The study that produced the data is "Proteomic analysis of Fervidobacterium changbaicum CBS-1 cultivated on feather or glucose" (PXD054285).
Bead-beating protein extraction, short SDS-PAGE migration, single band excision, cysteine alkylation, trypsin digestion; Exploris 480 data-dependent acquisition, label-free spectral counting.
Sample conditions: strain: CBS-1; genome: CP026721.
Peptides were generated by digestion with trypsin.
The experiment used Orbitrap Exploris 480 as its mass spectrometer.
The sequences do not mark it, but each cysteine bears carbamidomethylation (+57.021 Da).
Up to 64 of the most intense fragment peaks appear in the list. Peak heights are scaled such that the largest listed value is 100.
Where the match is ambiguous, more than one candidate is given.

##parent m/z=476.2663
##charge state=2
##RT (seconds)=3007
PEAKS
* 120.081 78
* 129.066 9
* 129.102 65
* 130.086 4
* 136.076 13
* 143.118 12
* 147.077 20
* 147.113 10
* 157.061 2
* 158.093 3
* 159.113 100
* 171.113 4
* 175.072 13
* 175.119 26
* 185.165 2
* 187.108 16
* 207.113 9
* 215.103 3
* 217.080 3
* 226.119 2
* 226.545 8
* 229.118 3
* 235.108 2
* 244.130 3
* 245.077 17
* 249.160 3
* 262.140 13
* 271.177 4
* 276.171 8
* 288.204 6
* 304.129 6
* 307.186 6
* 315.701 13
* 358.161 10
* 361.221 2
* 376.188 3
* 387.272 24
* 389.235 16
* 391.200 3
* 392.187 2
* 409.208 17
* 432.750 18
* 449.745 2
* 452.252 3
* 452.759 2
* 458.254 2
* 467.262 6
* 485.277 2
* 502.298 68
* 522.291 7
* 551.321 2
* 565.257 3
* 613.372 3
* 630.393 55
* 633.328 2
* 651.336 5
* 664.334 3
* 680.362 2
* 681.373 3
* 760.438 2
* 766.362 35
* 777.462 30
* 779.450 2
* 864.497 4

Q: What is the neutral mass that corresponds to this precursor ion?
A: 950.518 Da, where the mass equals 2 times (m/z − 1.00728).

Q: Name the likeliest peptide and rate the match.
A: SSFKDVIR
Posterior probability: 0.99
Next best: n/a

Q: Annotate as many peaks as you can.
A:
Imm-F 120.08
a2 147.08
b2-18 157.06
y1-17 158.09
b2 175.07
y1 175.12
internal DV-28 187.11
internal SF-28 207.11
internal DV 215.10
internal SF 235.11
internal KD 244.13
y2-17 271.18
internal FK 276.17
y2 288.20
b3-18 304.13
y5-17^2+ 307.19
y5^2+ 315.70
y3 387.27
y6^2+ 389.24
internal FKD 391.20
y7^2+ 432.75
p-18^2+ 467.26
y4 502.30
b5 565.26
y5-17 613.37
y5 630.39
b6 664.33
y6-17 760.44
y6 777.46
y7 864.50

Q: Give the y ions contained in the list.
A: y1, y2, y3, y4, y5, y6 and y7.

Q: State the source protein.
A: Peptide ABC transporter substrate-binding protein (CBS1_06675, A0ABX5QSF3), residues 136 to 143.

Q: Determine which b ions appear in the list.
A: b2, b5 and b6.

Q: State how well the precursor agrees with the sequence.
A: From the calculated m/z, 476.2665, an error of -0.5 ppm follows.